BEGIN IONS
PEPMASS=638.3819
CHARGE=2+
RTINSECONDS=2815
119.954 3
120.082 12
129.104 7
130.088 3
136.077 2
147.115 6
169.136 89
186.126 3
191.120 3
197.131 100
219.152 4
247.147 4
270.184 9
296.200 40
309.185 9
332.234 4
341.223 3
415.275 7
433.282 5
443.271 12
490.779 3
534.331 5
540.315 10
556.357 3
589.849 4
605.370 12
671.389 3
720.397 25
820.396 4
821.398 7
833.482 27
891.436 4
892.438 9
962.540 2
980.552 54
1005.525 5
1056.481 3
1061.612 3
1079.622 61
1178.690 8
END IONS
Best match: PVVFLDATTGKK
Est. probability: 90%
Other candidates: none close
Modified residues: none
Elemental formula: C59H98N14O17
Precursor mass error: +20.2 ppm
Explained intensity: 89%
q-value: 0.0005
Precursor neutral mass: 1274.749 Da
Peptide ends: one end was not made by the enzyme
Order not shown by the fragments: G10-K11
Fragment ions: 197.131 [b2] | 169.136 [a2] | 1079.622 [y10] | 980.552 [y9] | 296.200 [b3] | 833.482 [y8] | 720.397 [y7] | 443.271 [b4] | 605.370 [y6] | 120.082 [imm(F)] | 540.315 [y10^2] | 1178.690 [y11] | 129.104 [y1-H2O] | 415.275 [y4-H2O] | 147.115 [y1] | 433.282 [y4] | 534.331 [y5] | 247.147 [internal-VF] | 332.234 [y3] | 589.849 [y11^2] | 219.152 [internal-VF-CO] | 556.357 [b5] | 186.126 [internal-GK] | 490.779 [y9^2] | 671.389 [b6] | 130.088 [y1-NH3] | 1061.612 [y10-H2O] | 962.540 [y9-H2O]

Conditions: The sample: material: bacterial cells; medium: meat simulation medium; time: exponential growth phase. The protein sample was treated with trypsin for digestion. Acquisition details: instrument Q Exactive HF-X, fragmentation HCD.